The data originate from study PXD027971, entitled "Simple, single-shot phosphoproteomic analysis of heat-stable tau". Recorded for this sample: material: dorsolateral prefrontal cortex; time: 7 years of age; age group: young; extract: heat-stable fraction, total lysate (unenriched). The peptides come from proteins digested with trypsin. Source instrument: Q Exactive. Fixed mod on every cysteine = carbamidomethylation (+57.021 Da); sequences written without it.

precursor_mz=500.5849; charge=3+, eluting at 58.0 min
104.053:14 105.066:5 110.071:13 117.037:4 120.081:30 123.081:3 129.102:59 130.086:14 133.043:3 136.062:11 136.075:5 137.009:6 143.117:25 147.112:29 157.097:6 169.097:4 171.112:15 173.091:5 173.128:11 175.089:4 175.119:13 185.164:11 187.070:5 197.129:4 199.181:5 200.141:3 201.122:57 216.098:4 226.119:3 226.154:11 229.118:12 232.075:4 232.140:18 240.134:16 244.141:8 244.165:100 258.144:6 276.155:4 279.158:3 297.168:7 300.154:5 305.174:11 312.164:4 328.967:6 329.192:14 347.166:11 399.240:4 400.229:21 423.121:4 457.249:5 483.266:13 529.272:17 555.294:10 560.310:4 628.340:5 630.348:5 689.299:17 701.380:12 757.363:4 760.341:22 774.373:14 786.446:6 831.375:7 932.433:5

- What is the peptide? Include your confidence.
  QKAPFPAACEAPGR (99%)

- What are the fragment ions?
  {"imm C(cam)": 133.043, "y1": 175.119, "int(APG)": 226.119, "y2": 232.140, "b2-NH3": 240.134, "y3-NH3": 312.164, "y3": 329.192, "y4": 400.229, "y5": 529.272, "b5-NH3": 555.294, "y6": 689.299, "y7": 760.341, "y8": 831.375}

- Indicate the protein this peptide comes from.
  Zinc finger piccolo-type domain-containing protein (EGK_11633, G7MIM0, Macaca mulatta), residues 2489 to 2502 (other genes whose proteins hold it: 1).

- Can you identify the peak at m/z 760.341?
  The ion at m/z 760.341 is y7, corresponding to the last 7 residues (ACEAPGR), charge 1+.